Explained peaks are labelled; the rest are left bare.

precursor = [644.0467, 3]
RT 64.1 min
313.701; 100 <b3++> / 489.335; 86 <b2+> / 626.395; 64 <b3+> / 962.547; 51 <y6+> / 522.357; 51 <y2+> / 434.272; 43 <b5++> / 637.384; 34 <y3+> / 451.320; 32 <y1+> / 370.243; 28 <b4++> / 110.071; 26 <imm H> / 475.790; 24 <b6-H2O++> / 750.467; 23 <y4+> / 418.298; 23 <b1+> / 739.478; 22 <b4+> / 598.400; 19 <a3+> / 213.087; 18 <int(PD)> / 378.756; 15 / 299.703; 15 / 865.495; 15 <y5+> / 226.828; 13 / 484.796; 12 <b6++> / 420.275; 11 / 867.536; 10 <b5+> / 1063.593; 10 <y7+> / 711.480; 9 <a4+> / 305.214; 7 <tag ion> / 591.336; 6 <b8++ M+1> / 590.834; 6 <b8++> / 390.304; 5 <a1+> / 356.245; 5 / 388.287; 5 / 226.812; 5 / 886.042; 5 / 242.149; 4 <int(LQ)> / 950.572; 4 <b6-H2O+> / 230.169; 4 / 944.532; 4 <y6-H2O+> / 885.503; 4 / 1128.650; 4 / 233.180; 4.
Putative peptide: (+304.21)-LAHLQTPDLDAK(+304.21)
Confidence: 99%
Next best: none close
Elemental formula: C74[13C]14H146N18[15N]4O25
Calculated mass: 1929.1181 Da
Precursor mass error: +0.1 ppm
Share of listed intensity explained: 89%
Bonds covered: 11 of 11
Organism: Bdellovibrio bacteriovorus
Neutral mass: 1929.118 Da
Order taken from the database: none

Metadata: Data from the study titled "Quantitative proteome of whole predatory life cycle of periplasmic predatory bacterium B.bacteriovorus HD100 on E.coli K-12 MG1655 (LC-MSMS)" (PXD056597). Biological source: Bdellovibrio bacteriovorus HD100. Sample details: strain: HD100 and K-12 MG1655; material: cell pellet; genotype: wild type; medium: Ca/HEPES buffer. The digesting enzyme was trypsin. Acquisition was done on Orbitrap Fusion Lumos.